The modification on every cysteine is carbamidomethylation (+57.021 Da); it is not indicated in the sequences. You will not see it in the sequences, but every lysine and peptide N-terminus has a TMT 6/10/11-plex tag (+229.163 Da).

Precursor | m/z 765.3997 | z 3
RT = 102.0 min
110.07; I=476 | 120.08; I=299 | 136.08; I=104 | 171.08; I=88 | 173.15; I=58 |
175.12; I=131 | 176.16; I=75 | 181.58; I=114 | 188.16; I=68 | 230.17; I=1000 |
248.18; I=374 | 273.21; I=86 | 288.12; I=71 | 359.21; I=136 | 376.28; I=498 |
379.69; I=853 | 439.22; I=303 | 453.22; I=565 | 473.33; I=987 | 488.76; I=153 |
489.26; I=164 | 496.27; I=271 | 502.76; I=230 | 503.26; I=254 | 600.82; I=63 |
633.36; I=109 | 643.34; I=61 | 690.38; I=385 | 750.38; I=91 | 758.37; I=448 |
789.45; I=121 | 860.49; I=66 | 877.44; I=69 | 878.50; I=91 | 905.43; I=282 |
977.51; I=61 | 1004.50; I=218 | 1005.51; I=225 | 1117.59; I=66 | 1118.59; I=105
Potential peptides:
1. EHFDFVLTSEAVGCPK (0.99)
Modifications: only the fixed ones | Formula: C98[13C]8H162N22[15N]2O30S | Calculated mass: 2293.1818 Da | Error: -2.0 ppm | Cleavages seen: 13 of 15 | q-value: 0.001 | Neutral mass: 2293.177 Da | Stretches of unproven order: T8-E10
Fragment assignments:
mz,ion
110.07,immonium H
120.08,immonium F
230.17,intact tag
288.12,internal SEA
359.21,b1
376.28,y1
379.69,b4(2+)
453.22,b5(2+)
473.33,y2
496.27,b2
502.76,b6(2+)
503.26,b6(2+)+i
600.82,b8-18(2+)
633.36,y3
643.34,b3
690.38,y4
758.37,b4
789.45,y5
860.49,y6
877.44,a5
905.43,b5
1004.50,b6
1005.51,b6+i
1117.59,b7

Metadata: Source organism: Mus musculus. Conditions of this sample: strain: C57BL/6J background; material: hippocampus; time: postnatal day 20; extract: total proteome (phospho-enrichment flow-through), high-pH reversed-phase fraction; tmt mix: 5 control and 5 Ndr1/2 double knockout hippocampi; fraction: high-pH fraction 4. The protease used was trypsin. The spectra come from Orbitrap Eclipse, and fragmentation was by HCD.